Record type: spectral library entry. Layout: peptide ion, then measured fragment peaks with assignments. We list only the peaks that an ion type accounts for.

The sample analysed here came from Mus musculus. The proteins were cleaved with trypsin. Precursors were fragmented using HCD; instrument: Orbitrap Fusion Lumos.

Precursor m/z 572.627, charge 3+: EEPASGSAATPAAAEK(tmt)
141.102	32	internal PA-CO
143.081	5	internal AA
169.097	40	internal PA
173.092	5	internal AT
230.170	22	cleaved tag
231.098	21	a2
238.119	7	internal PAS-H2O
240.134	25	internal PAA
241.082	11	b2-H2O
244.157	5	y2-H2O^2+
256.129	10	internal PAS
259.093	10	b2
311.171	7	internal PAAA
313.151	13	internal PASG
338.135	10	b3-H2O
376.276	67	y1
400.183	10	internal PASGS
408.245	17	y6^2+
409.172	5	b4-H2O
471.220	9	internal PASGSA
487.308	7	y2-H2O
505.318	93	y2
576.355	98	y3
640.257	6	b7-H2O
647.392	100	y4
711.294	6	b8-H2O
718.429	54	y5
729.305	8	b8
800.341	6	b9
815.482	77	y6
883.379	7	b10-H2O
901.392	7	b10
916.529	5	y7
ID confidence: high, 99%